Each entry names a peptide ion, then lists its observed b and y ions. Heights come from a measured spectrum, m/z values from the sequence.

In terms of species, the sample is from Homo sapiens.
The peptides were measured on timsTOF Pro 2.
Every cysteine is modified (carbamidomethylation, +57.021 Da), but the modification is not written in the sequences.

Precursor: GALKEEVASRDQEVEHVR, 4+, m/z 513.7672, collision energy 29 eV
274.187:53% [y2]
411.246:55% [y3]
499.287:29% [b5]
540.289:38% [y4]
627.813:53% [y10^2]
628.330:18% [b6]
639.357:41% [y5]
642.831:63% [b12^2]
663.331:35% [y11^2]
707.352:60% [b13^2]
712.866:29% [y12^2]
727.398:43% [b7]
756.886:32% [b14^2]
768.400:16% [y6]
777.387:50% [y13^2]
841.908:100% [y14^2]
896.458:33% [y7]
1011.485:24% [y8]

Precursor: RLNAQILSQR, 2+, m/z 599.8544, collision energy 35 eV
384.235:50% [b3]
390.210:87% [y3]
503.294:60% [y4]
583.331:46% [b5]
696.415:100% [b6]
744.436:75% [y6]
809.499:75% [b7]
815.473:84% [y7]
896.531:81% [b8]
929.516:91% [y8]
1024.590:58% [b9]
1042.600:48% [y9]

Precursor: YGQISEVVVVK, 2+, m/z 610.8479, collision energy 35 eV
246.181:33% [y2]
345.250:25% [y3]
349.151:59% [b3]
444.318:24% [y4]
462.235:35% [b4]
543.386:22% [y5]
549.267:43% [b5]
672.429:20% [y6]
678.309:24% [b6]
759.461:100% [y7]
777.378:30% [b7]
872.545:56% [y8]
876.446:31% [b8]
975.515:16% [b9]
1000.604:11% [y9]
1057.625:25% [y10]

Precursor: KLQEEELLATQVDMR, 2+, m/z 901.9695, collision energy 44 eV
370.245:100% [b3]
628.330:73% [b5]
648.313:51% [y5]
749.361:90% [y6]
757.373:74% [b6]
820.398:67% [y7]
870.457:59% [b7]
933.482:61% [y8]
983.541:91% [b8]
1046.566:12% [y9]
1054.578:35% [b9]
1304.651:54% [y11]

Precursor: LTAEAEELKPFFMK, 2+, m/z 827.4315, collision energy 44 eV
215.139:19% [b2]
278.153:16% [y2]
286.176:24% [b3]
415.219:16% [b4]
425.222:15% [y3]
486.256:19% [b5]
572.290:8% [y4]
615.298:13% [b6]
669.343:100% [y5]
744.341:32% [b7]
797.438:49% [y6]
857.425:13% [b8]
910.522:16% [y7]
985.520:18% [b9]
1039.564:27% [y8]
1082.573:11% [b10]
1168.607:9% [y9]
1229.641:12% [b11]
1239.644:7% [y10]
1368.687:13% [y11]
1439.724:7% [y12]

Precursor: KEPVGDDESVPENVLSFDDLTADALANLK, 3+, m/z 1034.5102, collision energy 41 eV
374.240:59% [y3]
435.696:11% [b8^2]
445.277:35% [y4]
454.266:56% [b4]
558.361:46% [y5]
577.272:36% [b11^2]
626.314:54% [b6]
629.398:31% [y6]
641.794:24% [b12^2]
698.815:78% [b13^2]
703.862:44% [y13^2]
741.341:90% [b7]
744.425:46% [y7]
747.378:33% [y14^2]
748.349:100% [b14^2]
803.920:57% [y15^2]
804.891:26% [b15^2]
815.462:83% [y8]
848.407:61% [b16^2]
870.384:52% [b8]
916.510:26% [y9]
921.941:71% [b17^2]
957.416:36% [b9]
979.455:56% [b18^2]
1023.523:47% [y19^2]
1029.594:55% [y10]
1036.968:61% [b19^2]
1056.484:66% [b10]
1093.510:27% [b20^2]
1144.034:86% [b21^2]
1144.621:69% [y11]
1179.553:37% [b22^2]
1259.648:34% [y12]
1272.585:44% [b24^2]
1329.127:45% [b25^2]
1364.645:6% [b26^2]
1396.623:6% [b13]
1406.716:45% [y13]
1493.748:32% [y14]
1495.691:37% [b14]
1606.832:26% [y15]
1608.775:34% [b15]

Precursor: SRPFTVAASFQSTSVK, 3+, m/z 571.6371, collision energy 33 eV
333.213:95% [y3]
380.211:33% [b7^2]
415.730:35% [b8^2]
434.261:14% [y4]
442.230:31% [y8^2]
477.748:38% [y9^2]
488.262:8% [b4]
521.293:23% [y5]
589.309:49% [b5]
649.352:11% [y6]
688.378:35% [b6]
690.849:40% [b13^2]
759.415:24% [b7]
796.420:100% [y7]
830.452:34% [b8]
883.452:36% [y8]
917.484:26% [b9]
954.489:27% [y9]
1025.526:17% [y10]
1064.552:17% [b10]
1124.595:19% [y11]

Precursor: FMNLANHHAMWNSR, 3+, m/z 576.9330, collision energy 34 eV
262.151:32% [y2]
279.116:37% [b2]
376.194:42% [y3]
393.159:18% [b3]
451.208:72% [y7^2]
519.738:38% [y8^2]
562.273:51% [y4]
576.759:32% [y9^2]
612.278:68% [y10^2]
668.820:48% [y11^2]
677.303:24% [b11^2]
693.314:58% [y5]
725.841:100% [y12^2]
764.351:73% [y6]
791.362:34% [y13^2]
901.410:55% [y7]
1038.469:14% [y8]
1152.512:33% [y9]
1223.549:31% [y10]

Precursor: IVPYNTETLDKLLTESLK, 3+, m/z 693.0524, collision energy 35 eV
260.197:48% [y2]
347.229:34% [y3]
466.295:51% [y8^2]
476.271:30% [y4]
523.808:42% [y9^2]
577.319:31% [y5]
580.350:42% [y10^2]
630.874:42% [y11^2]
690.403:24% [y6]
695.395:46% [y12^2]
745.919:28% [y13^2]
802.941:82% [y14^2]
803.487:35% [y7]
884.472:37% [y15^2]
931.582:29% [y8]
932.999:100% [y16^2]
1046.609:20% [y9]
1159.693:34% [y10]
1260.741:27% [y11]
1389.784:22% [y12]

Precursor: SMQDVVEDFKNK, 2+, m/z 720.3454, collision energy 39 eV
219.080:29% [b2]
389.251:33% [y3]
462.165:10% [b4]
536.319:38% [y4]
561.234:36% [b5]
651.346:100% [y5]
660.302:23% [b6]
780.389:56% [y6]
789.345:38% [b7]
879.457:56% [y7]
904.372:18% [b8]
978.525:17% [y8]
1093.552:49% [y9]
1179.535:13% [b10]
1221.611:28% [y10]